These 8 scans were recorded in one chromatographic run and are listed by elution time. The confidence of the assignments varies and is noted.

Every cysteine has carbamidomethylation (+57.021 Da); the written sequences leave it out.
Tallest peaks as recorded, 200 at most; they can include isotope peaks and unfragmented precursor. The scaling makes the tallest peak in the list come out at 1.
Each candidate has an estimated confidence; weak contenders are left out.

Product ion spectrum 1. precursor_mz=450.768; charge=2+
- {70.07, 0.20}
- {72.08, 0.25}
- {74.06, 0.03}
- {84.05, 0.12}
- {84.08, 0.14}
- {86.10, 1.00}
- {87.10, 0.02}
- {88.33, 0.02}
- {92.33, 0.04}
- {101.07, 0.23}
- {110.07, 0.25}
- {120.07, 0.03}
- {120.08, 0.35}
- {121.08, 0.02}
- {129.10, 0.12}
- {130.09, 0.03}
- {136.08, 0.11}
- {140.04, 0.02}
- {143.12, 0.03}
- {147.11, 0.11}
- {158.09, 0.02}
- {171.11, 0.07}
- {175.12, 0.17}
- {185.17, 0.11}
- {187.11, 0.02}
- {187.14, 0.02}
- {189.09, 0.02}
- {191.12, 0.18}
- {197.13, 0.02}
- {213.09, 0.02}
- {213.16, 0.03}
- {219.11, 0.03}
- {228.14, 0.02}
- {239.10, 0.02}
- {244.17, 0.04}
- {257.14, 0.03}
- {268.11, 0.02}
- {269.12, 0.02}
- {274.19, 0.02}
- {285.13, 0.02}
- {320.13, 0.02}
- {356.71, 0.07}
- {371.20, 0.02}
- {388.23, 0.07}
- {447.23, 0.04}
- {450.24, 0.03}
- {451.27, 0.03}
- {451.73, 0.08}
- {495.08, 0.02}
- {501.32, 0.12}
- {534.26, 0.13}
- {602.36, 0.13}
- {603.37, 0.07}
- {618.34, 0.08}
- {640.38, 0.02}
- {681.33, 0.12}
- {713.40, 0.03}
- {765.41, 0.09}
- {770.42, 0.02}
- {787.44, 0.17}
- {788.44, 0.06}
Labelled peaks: [(72.08, "imm V"), (74.06, "imm T"), (84.05, "imm Q-NH3"), (86.10, "imm L/I"), (87.10, "imm L/I isotope"), (101.07, "imm Q"), (143.12, "a2"), (158.09, "y1-NH3"), (171.11, "b2"), (175.12, "y1"), (228.14, "internal LN"), (274.19, "y2"), (356.71, "y6-H2O(2+)"), (371.20, "y3-NH3"), (388.23, "y3"), (501.32, "y4"), (602.36, "y5"), (603.37, "y5 isotope"), (713.40, "y6-NH3"), (770.42, "y7-NH3"), (787.44, "y7")]
ID: LGQTLNVR
How sure: confident
Not ruled out: nothing close
Share of listed intensity explained: 49%
Bond coverage: 7 of 7

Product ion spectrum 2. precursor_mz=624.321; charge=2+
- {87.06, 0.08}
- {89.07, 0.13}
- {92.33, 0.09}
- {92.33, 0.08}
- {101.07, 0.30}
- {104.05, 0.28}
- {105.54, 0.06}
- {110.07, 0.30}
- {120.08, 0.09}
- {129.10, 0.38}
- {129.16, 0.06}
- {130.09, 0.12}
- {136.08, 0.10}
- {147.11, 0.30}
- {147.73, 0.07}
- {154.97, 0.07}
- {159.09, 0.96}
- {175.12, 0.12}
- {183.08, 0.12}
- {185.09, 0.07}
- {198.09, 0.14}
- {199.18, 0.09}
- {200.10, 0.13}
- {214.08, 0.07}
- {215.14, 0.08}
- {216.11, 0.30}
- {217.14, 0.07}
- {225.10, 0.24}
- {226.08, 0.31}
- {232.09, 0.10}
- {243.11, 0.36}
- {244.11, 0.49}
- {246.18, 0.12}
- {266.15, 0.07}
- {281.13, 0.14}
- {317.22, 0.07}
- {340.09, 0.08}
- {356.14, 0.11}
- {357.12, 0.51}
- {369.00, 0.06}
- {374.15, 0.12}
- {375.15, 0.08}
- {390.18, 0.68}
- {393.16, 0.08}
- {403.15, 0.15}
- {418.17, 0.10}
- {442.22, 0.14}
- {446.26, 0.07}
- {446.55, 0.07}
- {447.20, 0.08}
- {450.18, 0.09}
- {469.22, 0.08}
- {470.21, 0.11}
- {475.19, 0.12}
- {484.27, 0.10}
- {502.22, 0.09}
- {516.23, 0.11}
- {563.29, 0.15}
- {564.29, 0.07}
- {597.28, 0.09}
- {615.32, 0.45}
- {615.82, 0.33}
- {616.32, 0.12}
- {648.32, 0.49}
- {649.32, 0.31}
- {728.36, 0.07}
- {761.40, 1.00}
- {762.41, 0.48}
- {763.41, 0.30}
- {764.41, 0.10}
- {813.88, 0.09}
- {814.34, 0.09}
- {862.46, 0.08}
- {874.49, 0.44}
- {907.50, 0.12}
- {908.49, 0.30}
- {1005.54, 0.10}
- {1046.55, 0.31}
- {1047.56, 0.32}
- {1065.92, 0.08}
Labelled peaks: [(87.06, "imm N"), (101.07, "a1"), (104.05, "imm M"), (129.10, "y1-H2O"), (130.09, "y1-NH3"), (147.11, "y1"), (225.10, "b2-H2O"), (226.08, "b2-NH3"), (243.11, "b2"), (246.18, "y2"), (317.22, "y3"), (356.14, "b3-H2O"), (357.12, "b3-NH3"), (374.15, "b3"), (403.15, "internal SDEA"), (446.26, "y4"), (469.22, "b4-H2O"), (470.21, "b4-NH3"), (615.32, "p-H2O(2+)"), (615.82, "p-H2O(2+) isotope"), (616.32, "p-H2O(2+) 2nd isotope"), (648.32, "y6"), (649.32, "y6 isotope"), (761.40, "y7"), (762.41, "y7 isotope"), (763.41, "y7 2nd isotope"), (764.41, "y7 3rd isotope"), (874.49, "y8"), (1005.54, "y9")]
ID: QNMILSDEAVK
How sure: confident
Not ruled out: nothing close
Share of listed intensity explained: 51%
Bond coverage: 8 of 10

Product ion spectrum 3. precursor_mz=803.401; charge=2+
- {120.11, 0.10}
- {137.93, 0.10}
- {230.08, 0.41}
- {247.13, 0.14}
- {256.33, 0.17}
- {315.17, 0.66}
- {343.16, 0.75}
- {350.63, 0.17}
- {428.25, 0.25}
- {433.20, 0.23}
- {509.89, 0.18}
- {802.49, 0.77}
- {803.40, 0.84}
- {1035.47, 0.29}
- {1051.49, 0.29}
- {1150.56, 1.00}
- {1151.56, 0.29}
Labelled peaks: [(230.08, "b3"), (315.17, "a4"), (343.16, "b4"), (433.20, "y4"), (803.40, "p(2+)"), (1051.49, "y10"), (1150.56, "y11"), (1151.56, "y11 isotope")]
ID: GGDIIVQNSAFADNGK
How sure: fairly confident
Not ruled out: nothing close
Share of listed intensity explained: 67%
Bond coverage: 5 of 15

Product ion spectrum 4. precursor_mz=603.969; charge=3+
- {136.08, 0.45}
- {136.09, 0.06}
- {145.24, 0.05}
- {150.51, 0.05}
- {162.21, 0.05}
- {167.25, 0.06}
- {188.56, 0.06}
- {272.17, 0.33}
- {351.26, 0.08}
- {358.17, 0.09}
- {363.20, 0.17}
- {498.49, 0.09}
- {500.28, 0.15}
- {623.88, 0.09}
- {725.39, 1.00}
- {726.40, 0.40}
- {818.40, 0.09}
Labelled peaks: [(136.08, "imm Y"), (272.17, "y2"), (363.20, "y6(2+)"), (500.28, "y4"), (725.39, "y6"), (726.40, "y6 isotope")]
ID: ECGLLSYYVPQVEPR
How sure: tentative
Not ruled out: nothing close

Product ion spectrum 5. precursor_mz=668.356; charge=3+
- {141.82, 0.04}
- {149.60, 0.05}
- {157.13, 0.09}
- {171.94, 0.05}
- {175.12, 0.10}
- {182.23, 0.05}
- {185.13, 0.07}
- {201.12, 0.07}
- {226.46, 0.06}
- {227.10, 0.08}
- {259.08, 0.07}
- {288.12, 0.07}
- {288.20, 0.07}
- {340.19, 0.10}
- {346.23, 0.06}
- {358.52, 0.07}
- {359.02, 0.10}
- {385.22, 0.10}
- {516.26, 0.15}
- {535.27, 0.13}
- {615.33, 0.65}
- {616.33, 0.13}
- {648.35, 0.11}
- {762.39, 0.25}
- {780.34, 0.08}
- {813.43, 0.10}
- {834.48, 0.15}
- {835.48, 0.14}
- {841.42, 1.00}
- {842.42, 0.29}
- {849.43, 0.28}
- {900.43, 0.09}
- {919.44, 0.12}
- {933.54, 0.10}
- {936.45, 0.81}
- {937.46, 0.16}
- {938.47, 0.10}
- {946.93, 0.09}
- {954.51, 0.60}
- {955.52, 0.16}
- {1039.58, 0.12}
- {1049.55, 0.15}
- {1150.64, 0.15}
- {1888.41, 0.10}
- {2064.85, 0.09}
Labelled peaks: [(175.12, "y1"), (201.12, "internal LS"), (227.10, "internal PE"), (288.20, "y2"), (340.19, "internal PEL"), (385.22, "b3"), (516.26, "b4"), (535.27, "y4"), (615.33, "b5"), (616.33, "b5 isotope"), (648.35, "y5"), (762.39, "y6"), (813.43, "a7"), (841.42, "b7"), (842.42, "b7 isotope"), (849.43, "y7"), (919.44, "y8-NH3"), (936.45, "y8"), (937.46, "y8 isotope"), (938.47, "y8 2nd isotope"), (954.51, "b8"), (955.52, "b8 isotope"), (1049.55, "y9")]
ID: RIDMVPELLSSNLCSLR
How sure: confident
Not ruled out: nothing close
Share of listed intensity explained: 75%
Bond coverage: 12 of 16

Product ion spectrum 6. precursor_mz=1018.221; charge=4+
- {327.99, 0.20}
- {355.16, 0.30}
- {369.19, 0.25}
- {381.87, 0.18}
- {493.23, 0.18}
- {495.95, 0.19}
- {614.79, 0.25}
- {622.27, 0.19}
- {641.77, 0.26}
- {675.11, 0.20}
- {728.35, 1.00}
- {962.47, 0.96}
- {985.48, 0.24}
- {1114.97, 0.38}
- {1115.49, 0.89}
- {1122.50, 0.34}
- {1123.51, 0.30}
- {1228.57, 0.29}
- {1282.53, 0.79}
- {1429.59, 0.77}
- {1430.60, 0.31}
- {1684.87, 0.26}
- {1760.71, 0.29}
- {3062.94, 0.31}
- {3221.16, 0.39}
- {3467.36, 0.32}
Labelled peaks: [(355.16, "internal PQE"), (369.19, "b3"), (614.79, "b11(2+)"), (641.77, "y11(2+)"), (728.35, "b13(2+)"), (962.47, "y9"), (985.48, "b9"), (1114.97, "y20(2+)"), (1122.50, "y10"), (1123.51, "y10 isotope"), (1228.57, "b11"), (1282.53, "y11"), (1429.59, "y12"), (1430.60, "y12 isotope")]
ID: RPDLPSGFDGWQVVDATPQETSSGIFCCGPCSVESVK
How sure: fairly confident
Not ruled out: nothing close
Share of listed intensity explained: 64%
Bond coverage: 9 of 36

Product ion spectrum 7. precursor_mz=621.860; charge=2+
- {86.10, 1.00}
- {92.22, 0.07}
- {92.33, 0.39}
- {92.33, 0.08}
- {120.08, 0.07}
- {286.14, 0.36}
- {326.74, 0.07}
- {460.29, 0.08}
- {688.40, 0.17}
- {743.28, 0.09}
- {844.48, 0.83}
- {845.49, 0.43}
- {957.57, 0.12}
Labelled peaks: [(86.10, "imm L/I"), (286.14, "b3"), (460.29, "y4"), (688.40, "y6"), (844.48, "y8"), (845.49, "y8 isotope"), (957.57, "y9")]
ID: GDLIGVVEALTR
How sure: fairly confident
Not ruled out: nothing close
Share of listed intensity explained: 80%
Bond coverage: 4 of 11

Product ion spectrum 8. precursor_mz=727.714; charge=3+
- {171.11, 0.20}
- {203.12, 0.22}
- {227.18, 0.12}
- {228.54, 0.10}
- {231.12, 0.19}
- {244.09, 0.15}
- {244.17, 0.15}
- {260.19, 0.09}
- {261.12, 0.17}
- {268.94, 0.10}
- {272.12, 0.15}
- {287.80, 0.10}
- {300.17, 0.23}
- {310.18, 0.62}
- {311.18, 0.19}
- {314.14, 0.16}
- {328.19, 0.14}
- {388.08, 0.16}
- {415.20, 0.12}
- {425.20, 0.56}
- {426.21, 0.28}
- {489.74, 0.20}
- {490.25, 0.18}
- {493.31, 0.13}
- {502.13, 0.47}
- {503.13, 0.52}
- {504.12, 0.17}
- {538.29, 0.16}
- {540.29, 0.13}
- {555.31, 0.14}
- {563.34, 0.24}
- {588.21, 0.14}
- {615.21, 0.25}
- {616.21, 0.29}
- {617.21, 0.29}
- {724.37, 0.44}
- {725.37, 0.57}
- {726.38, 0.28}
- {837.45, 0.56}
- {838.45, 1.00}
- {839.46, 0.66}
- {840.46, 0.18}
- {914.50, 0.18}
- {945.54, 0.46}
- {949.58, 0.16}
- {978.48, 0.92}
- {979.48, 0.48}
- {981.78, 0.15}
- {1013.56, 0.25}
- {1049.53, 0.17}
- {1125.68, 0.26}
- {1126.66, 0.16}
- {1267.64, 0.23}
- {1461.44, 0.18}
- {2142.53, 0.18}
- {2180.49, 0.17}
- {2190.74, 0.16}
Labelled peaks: [(171.11, "b2"), (260.19, "y2"), (489.74, "y8(2+)"), (555.31, "b6"), (914.50, "b9"), (978.48, "y8"), (979.48, "y8 isotope"), (1049.53, "y9"), (1267.64, "y11")]
ID: AVAAELPYVFAAPESFEELK
How sure: fairly confident
Not ruled out: nothing close
Share of listed intensity explained: 17%
Bond coverage: 6 of 19

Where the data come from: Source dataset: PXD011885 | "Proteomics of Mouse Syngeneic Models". The specimen is from Mus musculus. The sample: strain: F9; tumor type: teratocarcinoma; extract: membrane-enriched fraction. Digestion was done with trypsin. MS/MS on Q Exactive, fragmentation by HCD.